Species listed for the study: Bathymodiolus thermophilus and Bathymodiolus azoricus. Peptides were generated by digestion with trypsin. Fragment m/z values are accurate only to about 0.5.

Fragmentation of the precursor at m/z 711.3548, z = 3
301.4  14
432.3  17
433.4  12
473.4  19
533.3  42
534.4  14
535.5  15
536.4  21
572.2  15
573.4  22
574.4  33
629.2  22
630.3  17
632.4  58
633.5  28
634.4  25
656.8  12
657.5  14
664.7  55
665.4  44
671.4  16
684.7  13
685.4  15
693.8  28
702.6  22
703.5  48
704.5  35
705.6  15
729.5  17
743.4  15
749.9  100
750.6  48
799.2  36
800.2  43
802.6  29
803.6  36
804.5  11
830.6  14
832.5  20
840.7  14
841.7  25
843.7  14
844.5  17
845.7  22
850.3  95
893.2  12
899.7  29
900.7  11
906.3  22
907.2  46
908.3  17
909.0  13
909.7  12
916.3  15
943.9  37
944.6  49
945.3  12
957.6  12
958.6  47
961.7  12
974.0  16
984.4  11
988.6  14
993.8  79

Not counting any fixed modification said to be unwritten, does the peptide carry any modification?
Modifications to report: none.

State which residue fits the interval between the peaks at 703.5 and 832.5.
The step is 129.0; glutamate (E) has residue mass 129.0 and matches it.

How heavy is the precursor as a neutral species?
Take the m/z, subtract 1.00728, multiply what remains by 3, and you get 2131.043 Da.

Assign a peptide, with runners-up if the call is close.
DTLLDLEEEIEEETGVAVK
Assignment confidence: 0.99

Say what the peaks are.
  993.8 b18++
  703.5 y7+
  958.6 y17++
  943.9 b17++
  574.4 y6+
  845.7 y15++
  832.5 y8+
  473.4 y5+
  671.4 b6+
  685.4 y7-H2O+
  830.6 b14++

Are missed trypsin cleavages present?
No, none.

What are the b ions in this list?
b6, b14, b17 and b18.